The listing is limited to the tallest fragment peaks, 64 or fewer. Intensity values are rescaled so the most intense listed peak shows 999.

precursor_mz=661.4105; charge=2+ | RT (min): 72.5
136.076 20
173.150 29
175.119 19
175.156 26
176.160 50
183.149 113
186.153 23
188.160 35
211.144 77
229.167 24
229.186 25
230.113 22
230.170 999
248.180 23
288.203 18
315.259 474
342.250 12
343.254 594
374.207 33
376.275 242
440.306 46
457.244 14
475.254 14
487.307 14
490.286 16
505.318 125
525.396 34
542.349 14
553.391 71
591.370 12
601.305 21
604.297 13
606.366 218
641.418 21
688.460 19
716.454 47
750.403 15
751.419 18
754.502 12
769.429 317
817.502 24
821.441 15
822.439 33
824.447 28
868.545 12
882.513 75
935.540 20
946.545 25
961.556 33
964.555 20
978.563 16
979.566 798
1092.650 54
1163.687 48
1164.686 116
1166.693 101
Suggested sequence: (tmt)-LPIYTEK(tmt)
Match probability: 99%
Chemical formula: C57[13C]8H106N10[15N]2O16
Calculated mass: 1320.8059 Da
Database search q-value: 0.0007
Marked peaks: y1 = 376.275; y2 = 505.318; y3 = 606.366; y4 = 769.429; y5 = 882.513; y6 = 979.566; y6^2 = 490.286; b1 = 343.254; b2 = 440.306; b3 = 553.391; b4 = 716.454; b5 = 817.502; b6 = 946.545; y2-H2O = 487.307; y4-H2O = 751.419; y6-H2O = 961.556; a1 = 315.259; a3 = 525.396; a4 = 688.460; internal PI-CO = 183.149; internal PI = 211.144; internal PIY = 374.207; internal PIYT = 475.254; internal PIYTE = 604.297; imm. Y = 136.076; intact tag = 230.170

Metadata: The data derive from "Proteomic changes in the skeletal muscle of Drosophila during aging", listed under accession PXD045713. The material is from Drosophila melanogaster. Conditions of this sample: run type: fraction series; strain: w1118; material: thorax (skeletal muscle), male; mixed conditions: age 1 week and 8 weeks; fraction: 7. The sample was digested using trypsin. Acquisition details: instrument Orbitrap Fusion, fragmentation HCD.